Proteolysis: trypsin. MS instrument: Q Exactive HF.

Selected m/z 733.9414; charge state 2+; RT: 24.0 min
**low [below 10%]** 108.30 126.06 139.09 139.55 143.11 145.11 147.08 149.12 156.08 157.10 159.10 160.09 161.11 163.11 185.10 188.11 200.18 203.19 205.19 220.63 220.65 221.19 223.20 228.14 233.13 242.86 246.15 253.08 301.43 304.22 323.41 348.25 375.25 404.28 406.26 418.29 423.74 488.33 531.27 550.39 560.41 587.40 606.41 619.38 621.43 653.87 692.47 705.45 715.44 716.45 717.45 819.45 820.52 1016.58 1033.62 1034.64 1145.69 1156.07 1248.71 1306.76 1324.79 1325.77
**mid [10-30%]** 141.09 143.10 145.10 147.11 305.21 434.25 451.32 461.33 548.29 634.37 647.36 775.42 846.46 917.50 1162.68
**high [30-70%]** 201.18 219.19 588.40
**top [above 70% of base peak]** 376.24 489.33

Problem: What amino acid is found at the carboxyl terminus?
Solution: Lysine, K.

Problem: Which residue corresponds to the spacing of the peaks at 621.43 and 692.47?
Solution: The distance between the peaks is 71.04, which fits the residue mass of alanine (A), 71.04.

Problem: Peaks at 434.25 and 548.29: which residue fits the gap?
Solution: The distance between the peaks is 114.04, which fits the residue mass of asparagine (N), 114.04.

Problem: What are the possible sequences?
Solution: [+304.2054]-ENVQAAVK[+304.2054] [secure]

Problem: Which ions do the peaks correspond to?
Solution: 406.26 a1 | 434.25 b1 | 451.32 y1 | 531.27 b2-NH3 | 548.29 b2 | 550.39 y2 | 619.38 a3 | 621.43 y3 | 647.36 b3 | 692.47 y4 | 775.42 b4 | 820.52 y5 | 846.46 b5 | 917.50 b6 | 1016.58 b7 | 1033.62 y7

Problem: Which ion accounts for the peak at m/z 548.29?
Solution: m/z 548.29 is assigned as b2, that is, the first 2 residues (EN), charge 1+.

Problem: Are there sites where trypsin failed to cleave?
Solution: No missed cleavages.

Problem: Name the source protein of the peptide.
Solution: Translin (C7M84_006469, A0A423TF03), residues 22 to 29.